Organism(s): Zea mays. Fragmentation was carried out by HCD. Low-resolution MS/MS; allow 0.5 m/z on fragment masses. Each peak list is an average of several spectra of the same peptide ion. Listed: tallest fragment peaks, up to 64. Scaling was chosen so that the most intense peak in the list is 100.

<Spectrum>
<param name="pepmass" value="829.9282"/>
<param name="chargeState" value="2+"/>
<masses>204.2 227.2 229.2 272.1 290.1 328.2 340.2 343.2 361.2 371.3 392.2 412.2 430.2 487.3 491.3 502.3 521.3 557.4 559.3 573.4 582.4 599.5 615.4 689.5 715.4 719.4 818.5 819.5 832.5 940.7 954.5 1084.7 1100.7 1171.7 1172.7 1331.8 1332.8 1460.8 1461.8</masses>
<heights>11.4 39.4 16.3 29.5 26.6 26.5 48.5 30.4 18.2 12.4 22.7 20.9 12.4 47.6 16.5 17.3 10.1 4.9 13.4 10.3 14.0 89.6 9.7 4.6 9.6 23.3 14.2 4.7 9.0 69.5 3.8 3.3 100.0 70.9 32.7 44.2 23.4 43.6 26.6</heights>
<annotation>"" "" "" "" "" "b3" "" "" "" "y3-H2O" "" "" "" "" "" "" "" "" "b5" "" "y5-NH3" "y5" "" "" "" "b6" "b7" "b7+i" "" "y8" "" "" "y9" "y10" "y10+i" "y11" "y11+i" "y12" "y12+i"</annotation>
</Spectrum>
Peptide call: VVEC(+57.02)AC(+57.02)VIELPELK
Confidence: near certain, 98%
Modified residues: carbamidomethylation on C4 and carbamidomethylation on C6; Elemental formula: C72H123N17O23S2; Calculated mass: 1657.8419 Da; Cleavages seen: 7 of 13; Stretches of unproven order: I8-E9, L10-K14